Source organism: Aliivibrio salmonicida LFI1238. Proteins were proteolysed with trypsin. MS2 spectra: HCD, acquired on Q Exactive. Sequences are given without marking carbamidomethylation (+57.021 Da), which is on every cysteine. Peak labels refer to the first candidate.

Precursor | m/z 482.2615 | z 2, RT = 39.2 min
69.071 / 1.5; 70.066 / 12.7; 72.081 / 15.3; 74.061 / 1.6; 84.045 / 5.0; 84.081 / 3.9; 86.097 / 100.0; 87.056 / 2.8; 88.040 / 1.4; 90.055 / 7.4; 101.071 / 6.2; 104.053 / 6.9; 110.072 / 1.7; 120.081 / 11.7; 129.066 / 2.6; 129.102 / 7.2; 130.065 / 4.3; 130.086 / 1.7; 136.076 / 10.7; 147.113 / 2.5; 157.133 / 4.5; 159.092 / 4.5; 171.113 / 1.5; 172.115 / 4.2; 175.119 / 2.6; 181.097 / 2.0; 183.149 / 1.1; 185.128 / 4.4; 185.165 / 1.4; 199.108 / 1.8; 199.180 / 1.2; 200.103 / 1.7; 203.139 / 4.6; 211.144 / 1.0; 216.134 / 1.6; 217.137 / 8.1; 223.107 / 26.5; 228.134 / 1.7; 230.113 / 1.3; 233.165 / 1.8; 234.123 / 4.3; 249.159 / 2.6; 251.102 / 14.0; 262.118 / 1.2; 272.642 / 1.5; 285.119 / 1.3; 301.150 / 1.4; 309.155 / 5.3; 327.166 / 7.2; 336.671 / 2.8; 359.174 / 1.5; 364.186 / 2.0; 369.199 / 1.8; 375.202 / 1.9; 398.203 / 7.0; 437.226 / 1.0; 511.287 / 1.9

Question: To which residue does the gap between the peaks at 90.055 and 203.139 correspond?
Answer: The gap comes to 113.084. The residue that fits is leucine or isoleucine (L/I), residue mass 113.084.

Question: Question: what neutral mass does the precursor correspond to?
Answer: 962.508 Da, from (m/z − 1.00728) × 2.

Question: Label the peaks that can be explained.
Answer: 90.055 is y1+ | 203.139 is y2+ | 251.102 is b2+ | 364.186 is b3+ | 185.128 is y2-H2O+ | 223.107 is a2+ | 171.113 is int PT-CO | 181.097 is int PT-H2O | 183.149 is int LP-CO | 199.108 is int PT | 200.103 is int QA | 211.144 is int LP | 230.113 is int TQ | 301.150 is int TQA | 309.155 is int PTQ-H2O | 327.166 is int PTQ | 398.203 is int PTQA | 511.287 is int PTQAL | 70.066 is imm(P) | 74.061 is imm(T) | 84.045 is imm(Q-NH3) | 86.097 is imm(L/I) | 101.071 is imm(Q) | 136.076 is imm(Y)

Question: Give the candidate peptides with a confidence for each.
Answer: SYLPTQALA, 95%

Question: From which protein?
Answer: Exported protein (VSAL_I0854, B6EHW2), residues 248 to 256.